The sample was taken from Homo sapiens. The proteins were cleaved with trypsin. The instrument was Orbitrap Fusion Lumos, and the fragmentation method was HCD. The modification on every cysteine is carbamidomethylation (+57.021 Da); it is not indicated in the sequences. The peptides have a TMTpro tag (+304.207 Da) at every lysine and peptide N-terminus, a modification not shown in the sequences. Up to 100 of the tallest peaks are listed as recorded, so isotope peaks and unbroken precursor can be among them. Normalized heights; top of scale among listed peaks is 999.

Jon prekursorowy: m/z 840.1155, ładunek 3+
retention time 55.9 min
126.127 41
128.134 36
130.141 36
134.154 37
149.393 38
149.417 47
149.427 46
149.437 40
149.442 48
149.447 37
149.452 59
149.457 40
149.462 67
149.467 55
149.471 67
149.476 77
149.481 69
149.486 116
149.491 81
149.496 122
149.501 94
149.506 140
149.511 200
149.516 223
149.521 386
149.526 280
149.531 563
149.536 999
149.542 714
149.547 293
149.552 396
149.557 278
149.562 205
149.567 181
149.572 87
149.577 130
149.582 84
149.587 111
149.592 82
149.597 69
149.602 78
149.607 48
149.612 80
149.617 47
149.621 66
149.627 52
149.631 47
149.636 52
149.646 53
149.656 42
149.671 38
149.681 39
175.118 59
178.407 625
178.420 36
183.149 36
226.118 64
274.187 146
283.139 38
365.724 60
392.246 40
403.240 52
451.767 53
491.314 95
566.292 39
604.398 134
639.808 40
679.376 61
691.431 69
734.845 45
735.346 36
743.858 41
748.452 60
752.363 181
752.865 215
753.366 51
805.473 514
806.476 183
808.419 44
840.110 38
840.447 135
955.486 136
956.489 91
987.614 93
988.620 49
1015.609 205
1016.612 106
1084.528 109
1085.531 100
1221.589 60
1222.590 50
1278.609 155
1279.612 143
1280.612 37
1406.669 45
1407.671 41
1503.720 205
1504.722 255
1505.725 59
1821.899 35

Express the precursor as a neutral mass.
The m/z less the proton mass (1.00728), all multiplied by 3, is 2517.325 Da.

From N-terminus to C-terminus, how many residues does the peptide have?
The peptide is 20 residues long.

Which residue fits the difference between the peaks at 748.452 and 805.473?
The residue mass of glycine (G) is 57.021, which matches the gap of 57.021.

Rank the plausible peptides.
SVLSGGPLPQGHEFELYEVR - 0.99

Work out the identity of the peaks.
mz,ion
126.13,reporter
128.13,reporter
130.14,reporter
134.15,reporter
175.12,y1
274.19,y2
283.14,int(PQG)
392.25,b1
491.31,b2
566.29,y4
604.40,b3
639.81,y10(2+)
679.38,y5
691.43,b4
743.86,y12-NH3(2+)
748.45,b5
752.36,y12(2+)
752.87,y12(2+) M+1
753.37,y12(2+) M+2
805.47,b6
806.48,b6 M+1
808.42,y6
840.11,p(3+)
955.49,y7
956.49,y7 M+1
987.61,a8
988.62,a8 M+1
1015.61,b8
1016.61,b8 M+1
1084.53,y8
1085.53,y8 M+1
1221.59,y9
1222.59,y9 M+1
1278.61,y10
1279.61,y10 M+1
1280.61,y10 M+2
1406.67,y11
1407.67,y11 M+1
1503.72,y12
1504.72,y12 M+1
1505.73,y12 M+2

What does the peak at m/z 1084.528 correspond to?
At m/z 1084.528 the ion is y8, which denotes the last 8 residues (EFELYEVR), charge 1+.